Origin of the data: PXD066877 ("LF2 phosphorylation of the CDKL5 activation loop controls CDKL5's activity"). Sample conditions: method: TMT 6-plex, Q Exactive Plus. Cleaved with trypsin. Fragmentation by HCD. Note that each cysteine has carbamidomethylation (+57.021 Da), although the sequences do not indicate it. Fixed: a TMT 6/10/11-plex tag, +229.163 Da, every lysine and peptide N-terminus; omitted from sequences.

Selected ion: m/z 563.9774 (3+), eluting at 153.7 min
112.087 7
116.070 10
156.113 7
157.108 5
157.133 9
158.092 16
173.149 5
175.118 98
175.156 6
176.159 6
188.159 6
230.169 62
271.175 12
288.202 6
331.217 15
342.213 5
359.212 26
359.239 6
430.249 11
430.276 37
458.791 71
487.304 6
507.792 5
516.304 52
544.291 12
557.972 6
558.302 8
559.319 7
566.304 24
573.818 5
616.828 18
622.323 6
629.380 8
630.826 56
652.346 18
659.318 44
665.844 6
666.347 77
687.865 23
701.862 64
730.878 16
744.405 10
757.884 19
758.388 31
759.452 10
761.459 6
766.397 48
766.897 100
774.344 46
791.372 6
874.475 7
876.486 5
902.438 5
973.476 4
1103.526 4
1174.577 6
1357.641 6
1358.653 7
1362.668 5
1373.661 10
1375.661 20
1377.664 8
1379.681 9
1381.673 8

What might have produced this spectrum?
EANDDKEAAIR [confident]

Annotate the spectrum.
  112.087 imm. R-NH3
  157.108 y1-H2O
  158.092 y1-NH3
  175.118 y1
  230.169 tag ion
  271.175 y2-NH3
  288.202 y2
  331.217 a1
  342.213 y3-NH3
  359.212 b1
  359.239 y3
  430.249 b2
  430.276 y4
  458.791 y6²⁺
  487.304 internal KE
  507.792 y7-NH3²⁺
  516.304 y7²⁺
  544.291 b3
  557.972 precursor-H2O³⁺
  558.302 precursor-NH3³⁺
  559.319 y5
  566.304 b6²⁺
  573.818 y8²⁺
  629.380 internal KEAA
  630.826 b7²⁺
  659.318 b4
  666.347 b8²⁺
  701.862 b9²⁺
  774.344 b5

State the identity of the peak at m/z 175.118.
m/z 175.118 is y1: the last residue (R), charge 1+.

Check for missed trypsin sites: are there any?
missed=1; after K6.